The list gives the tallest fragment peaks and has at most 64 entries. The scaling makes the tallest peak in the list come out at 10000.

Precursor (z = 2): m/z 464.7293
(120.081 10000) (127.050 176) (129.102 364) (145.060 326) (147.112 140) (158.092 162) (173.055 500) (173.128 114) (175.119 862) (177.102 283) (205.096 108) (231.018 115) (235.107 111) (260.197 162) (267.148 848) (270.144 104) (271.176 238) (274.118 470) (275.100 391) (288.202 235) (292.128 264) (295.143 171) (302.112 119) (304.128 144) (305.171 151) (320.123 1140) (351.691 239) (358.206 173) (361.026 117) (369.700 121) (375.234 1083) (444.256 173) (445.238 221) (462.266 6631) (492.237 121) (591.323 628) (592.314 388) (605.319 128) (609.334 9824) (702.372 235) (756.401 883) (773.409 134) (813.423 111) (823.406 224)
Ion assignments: 175.12 (y1), 288.20 (y2), 375.23 (y3), 462.27 (y4), 609.33 (y5), 305.17 (y5++), 756.40 (y6), 813.42 (y7), 173.06 (b2), 320.12 (b3), 158.09 (y1-NH3), 271.18 (y2-NH3), 358.21 (y3-NH3), 444.26 (y4-H2O), 445.24 (y4-NH3), 591.32 (y5-H2O), 369.70 (y6-H2O++), 302.11 (b3-H2O), 145.06 (a2), 292.13 (a3), 177.10 (int(GF-CO)), 205.10 (int(GF)), 235.11 (int(FS)), 267.15 (int(FF-CO)), 295.14 (int(FF)), 120.08 (immonium F)
Best hit: DGFFSSIR
Estimated confidence: 99%
Modifications: none; Molecular formula: C42H61N11O13; Calculated monoisotopic mass: 927.4450 Da; Share of listed intensity explained: 90%; Bonds covered: 7 of 7; Protein match: 11-beta-hydroxysteroid dehydrogenase 1 (HSD11B1, P28845); Protein positions: 191-198; Taxon: Homo sapiens; Order not shown by the fragments: none

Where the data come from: The material is from Homo sapiens. Ion dissociation was performed by HCD.